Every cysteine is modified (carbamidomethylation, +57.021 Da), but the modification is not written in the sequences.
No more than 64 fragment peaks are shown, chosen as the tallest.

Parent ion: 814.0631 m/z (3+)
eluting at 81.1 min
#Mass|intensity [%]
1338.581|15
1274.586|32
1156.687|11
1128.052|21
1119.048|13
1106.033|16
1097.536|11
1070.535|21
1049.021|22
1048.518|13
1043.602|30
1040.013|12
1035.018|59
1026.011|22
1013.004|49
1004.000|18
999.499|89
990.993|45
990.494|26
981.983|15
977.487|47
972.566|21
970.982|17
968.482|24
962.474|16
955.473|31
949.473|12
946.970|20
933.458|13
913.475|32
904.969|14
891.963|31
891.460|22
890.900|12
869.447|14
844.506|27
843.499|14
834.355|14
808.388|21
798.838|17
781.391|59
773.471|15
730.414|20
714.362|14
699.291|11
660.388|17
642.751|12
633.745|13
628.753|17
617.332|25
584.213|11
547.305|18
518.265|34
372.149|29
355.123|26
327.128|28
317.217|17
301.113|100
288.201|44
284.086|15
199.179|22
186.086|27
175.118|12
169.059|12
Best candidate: ANDAAGDGTTTATVLAQAIITEGLK with a calcium ion in place of two protons (+37.947 Da); the site is not settled - probable
Measured neutral mass: 2439.167 Da
Ion assignments: b2-NH3+ 169.06, b2+ 186.09, b3-NH3+ 284.09, b3+ 301.11, y3+ 317.22, b4-NH3+ 355.12, b4+ 372.15, y5+ 547.31, y6+ 660.39, y7+ 773.47, parent-NH3+++ 808.39, y8+ 844.51, y19-NH3++ 962.47, y19++ 970.98, y9+ 972.57, y20-H2O++ 990.49, y20-NH3++ 990.99, y20++ 999.50, y21-H2O++ 1026.01, y21++ 1035.02, y10+ 1043.60, y22++ 1070.54, y23-H2O++ 1119.05, y23++ 1128.05, y11+ 1156.69

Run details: enzyme=trypsin. Instrument: Orbitrap Fusion Lumos, HCD.